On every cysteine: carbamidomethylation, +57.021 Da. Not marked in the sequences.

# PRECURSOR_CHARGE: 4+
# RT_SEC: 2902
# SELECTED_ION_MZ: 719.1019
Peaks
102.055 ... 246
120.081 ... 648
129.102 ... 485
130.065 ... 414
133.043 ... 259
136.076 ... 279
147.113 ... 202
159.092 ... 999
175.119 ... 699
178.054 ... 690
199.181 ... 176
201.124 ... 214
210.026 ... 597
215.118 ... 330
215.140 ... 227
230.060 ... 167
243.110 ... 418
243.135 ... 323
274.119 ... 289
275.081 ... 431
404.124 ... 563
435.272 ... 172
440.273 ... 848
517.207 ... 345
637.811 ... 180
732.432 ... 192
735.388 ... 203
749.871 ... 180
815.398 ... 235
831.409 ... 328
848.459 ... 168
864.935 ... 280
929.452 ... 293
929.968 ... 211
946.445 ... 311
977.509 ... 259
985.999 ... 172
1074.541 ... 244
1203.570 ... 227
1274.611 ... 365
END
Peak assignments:
175.119	y1 +R
440.273	y3 +HK
831.409	y6 +EFD
946.445	y7 +D
1074.541	y8 +K
1203.570	y9 +E
1274.611	y10 +A
637.811	y10++
815.398	y13++ +NQL
864.935	y14++ +V
929.452	y15++ +E
985.999	y16++ +L
275.081	b2 +CN
404.124	b3 +E
517.207	b4 +L
749.871	y12-NH3++
133.043	a1
201.124	int LS
215.140	int EL-CO
243.110	int NQ
243.135	int EL
274.119	int SW
102.055	Imm-E
120.081	Imm-F
159.092	Imm-W
Peptide candidates:
1. CNELLSWLEVNQLAEKDEFDHKR - 99%
Modifications: only the fixed ones; Elemental formula: C125H193N35O41S; Precursor mass error: -1.0 ppm; Protein match: Heat shock 70 kDa protein 1-like (HSPA1L, P34931); Location: 576-598; Precursor neutral mass: 2872.378 Da

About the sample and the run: Organism of origin: Homo sapiens. Experimental condition: material: ejaculated spermatozoa. The protease here was trypsin. Peptide fragmentation: HCD.